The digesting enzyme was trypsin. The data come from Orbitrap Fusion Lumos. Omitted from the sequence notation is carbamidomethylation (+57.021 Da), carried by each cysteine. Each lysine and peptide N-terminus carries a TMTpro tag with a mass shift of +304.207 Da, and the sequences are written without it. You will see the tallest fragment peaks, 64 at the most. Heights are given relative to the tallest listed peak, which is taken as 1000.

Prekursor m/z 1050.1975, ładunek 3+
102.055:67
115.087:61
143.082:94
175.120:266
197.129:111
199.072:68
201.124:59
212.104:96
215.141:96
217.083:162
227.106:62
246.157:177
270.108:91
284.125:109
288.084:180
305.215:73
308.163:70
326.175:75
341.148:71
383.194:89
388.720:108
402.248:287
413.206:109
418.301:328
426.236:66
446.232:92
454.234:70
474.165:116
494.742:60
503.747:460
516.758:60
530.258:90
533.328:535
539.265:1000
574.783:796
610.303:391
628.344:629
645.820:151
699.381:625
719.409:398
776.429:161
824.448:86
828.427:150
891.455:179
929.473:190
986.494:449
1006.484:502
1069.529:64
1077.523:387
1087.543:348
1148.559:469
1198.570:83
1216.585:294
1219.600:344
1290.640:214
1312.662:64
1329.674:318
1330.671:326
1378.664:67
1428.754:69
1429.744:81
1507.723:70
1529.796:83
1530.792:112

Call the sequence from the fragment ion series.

The precursor appears at m/z 1050.1975 with charge 3+; its neutral mass is 3147.571 Da.

y-ion ladder, read starting at the C-terminus, from H2O plus a proton (19.018):
y1 175.120: +156.102 = R
y2 246.157: +71.037 = A
y 402.248: +156.091 = a gap that fits R, or G + V (order open)
y 628.344: +226.096 = a gap that fits E + P (order open)
y 699.381: +71.037 = A
y 828.427: +129.046 = E
y 929.473: +101.046 = T
y 986.494: +57.021 = G
y 1087.543: +101.049 = T
y 1216.585: +129.042 = E
y 1329.674: +113.089 = L/I
y 1529.796: +200.122 = a gap that fits L/I + S, or T + V (order open)
Last y ion to whole peptide (MH+): 1618.78 = a gap that this step does not resolve

In the b series, reading runs from the N-terminus and begins at a proton (1.007):
b1 418.301: +417.294 = L/I with the terminal +304.21
b2 533.328: +115.027 = D
b3 719.409: +186.081 = W
b4 776.429: +57.020 = G
b5 891.455: +115.026 = D
b6 1006.484: +115.029 = D
b7 1077.523: +71.039 = A
b8 1148.559: +71.036 = A
b9 1219.600: +71.041 = A
b10 1290.640: +71.040 = A

Given the precursor mass, the b ion at 1290.640 and the y ion at 1529.796 break bonds that are 329.15 apart: a gap that this step does not resolve

That gives LDWGDDAAAA{329.15}{200.122}LETGTEA{226.096}{156.091}AR; these steps do not settle the rest. Leu and Ile weigh the same, so both are written L.

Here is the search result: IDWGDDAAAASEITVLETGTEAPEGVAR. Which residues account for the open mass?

329.15: SEI, 329.159 by calculation
200.122: TV, 200.116 by calculation
226.096: PE, 226.095 by calculation
156.091: GV, 156.090 by calculation
Calculated mass 3147.553 Da; observed 3147.571 Da.

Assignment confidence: very high
Annotated peaks:
ion	m/z
imm(E)	102.055
AA-CO internal	115.087
AA internal	143.082
y1	175.120
IT-H2O internal	197.129
SE-H2O internal	199.072
TV internal	201.124
IT internal	215.141
SE internal	217.083
PE internal	227.106
y2	246.157
PEG internal	284.125
GDD internal	288.084
intact tag	305.215
PEGV internal	383.194
y4	402.248
b1	418.301
PEGVA internal	454.234
DWGD internal	474.165
b2	533.328
y6	628.344
y7	699.381
b3	719.409
b4	776.429
y8	828.427
b5	891.455
y9	929.473
y10	986.494
b6	1006.484
y11-H2O	1069.529
b7	1077.523
y11	1087.543
b8	1148.559
y12-H2O	1198.570
y12	1216.585
b9	1219.600
b10	1290.640
y13	1329.674
y13 isotope	1330.671
y15	1529.796
y15 isotope	1530.792